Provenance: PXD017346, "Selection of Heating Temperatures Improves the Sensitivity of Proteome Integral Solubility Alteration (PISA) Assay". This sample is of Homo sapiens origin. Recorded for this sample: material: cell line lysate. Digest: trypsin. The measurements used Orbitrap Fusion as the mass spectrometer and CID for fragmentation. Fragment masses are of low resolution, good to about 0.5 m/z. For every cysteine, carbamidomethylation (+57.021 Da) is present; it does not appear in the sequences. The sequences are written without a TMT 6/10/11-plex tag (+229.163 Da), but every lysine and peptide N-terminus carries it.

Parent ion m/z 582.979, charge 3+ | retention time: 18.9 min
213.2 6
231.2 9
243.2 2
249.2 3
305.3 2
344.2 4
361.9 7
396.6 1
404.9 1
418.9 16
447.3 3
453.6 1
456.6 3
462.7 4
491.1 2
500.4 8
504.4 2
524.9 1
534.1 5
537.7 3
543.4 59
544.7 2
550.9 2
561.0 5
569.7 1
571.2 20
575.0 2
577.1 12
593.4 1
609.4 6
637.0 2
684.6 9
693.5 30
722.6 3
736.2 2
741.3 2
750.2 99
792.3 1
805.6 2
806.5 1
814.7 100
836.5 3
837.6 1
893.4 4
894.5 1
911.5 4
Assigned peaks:
y(2)-18: 231.2
y(2): 249.2
b(3)^2+: 305.3
y(3)-18: 344.2
b(4)^2+: 361.9
b(5)^2+: 418.9
y(8)-18^2+: 447.3
b(11)^3+: 500.4
y(9)-18^2+: 504.4
b(12)^3+: 543.4
precursor-18^3+: 577.1
b(3): 609.4
b(9)^2+: 637.0
b(10)-18^2+: 684.6
b(10)^2+: 693.5
b(11)^2+: 750.2
b(12)^2+: 814.7
b(5): 836.5
b(5) 13C: 837.6
y(8): 911.5
Best hit: HLEINPDHSIIET (0.99)
Modifications: only the fixed ones | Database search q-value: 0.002 | Termini: one end was not made by the enzyme